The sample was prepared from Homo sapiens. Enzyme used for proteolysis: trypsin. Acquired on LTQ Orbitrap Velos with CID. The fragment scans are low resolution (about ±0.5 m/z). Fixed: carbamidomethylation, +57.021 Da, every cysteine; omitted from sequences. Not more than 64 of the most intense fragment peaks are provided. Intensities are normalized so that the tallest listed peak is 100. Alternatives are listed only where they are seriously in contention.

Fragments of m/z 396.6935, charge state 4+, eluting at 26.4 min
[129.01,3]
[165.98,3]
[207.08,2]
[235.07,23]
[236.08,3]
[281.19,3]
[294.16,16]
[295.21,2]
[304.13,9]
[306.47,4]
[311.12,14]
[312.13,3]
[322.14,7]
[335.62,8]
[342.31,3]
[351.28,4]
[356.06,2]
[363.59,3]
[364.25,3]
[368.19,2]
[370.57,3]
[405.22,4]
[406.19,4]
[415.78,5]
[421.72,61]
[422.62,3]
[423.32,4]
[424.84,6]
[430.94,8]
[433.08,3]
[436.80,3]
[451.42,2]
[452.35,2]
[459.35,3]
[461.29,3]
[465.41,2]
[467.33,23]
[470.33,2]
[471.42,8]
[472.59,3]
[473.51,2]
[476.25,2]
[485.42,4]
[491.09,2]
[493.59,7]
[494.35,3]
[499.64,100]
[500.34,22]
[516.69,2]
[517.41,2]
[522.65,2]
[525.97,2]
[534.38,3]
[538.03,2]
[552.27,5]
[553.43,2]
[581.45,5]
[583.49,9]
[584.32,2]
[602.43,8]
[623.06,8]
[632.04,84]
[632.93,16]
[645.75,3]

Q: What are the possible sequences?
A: SPHPPEKCVEEFK, 0.99

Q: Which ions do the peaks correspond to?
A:
m/z 294.16: y2
m/z 304.13: b3-H2O
m/z 322.14: b3
m/z 421.72: y10^3+
m/z 423.32: y3
m/z 467.33: b8^2+ or y11^3+
m/z 499.64: y12^3+
m/z 552.27: y4
m/z 553.43: y4 13C
m/z 583.49: y9^2+
m/z 632.04: y10^2+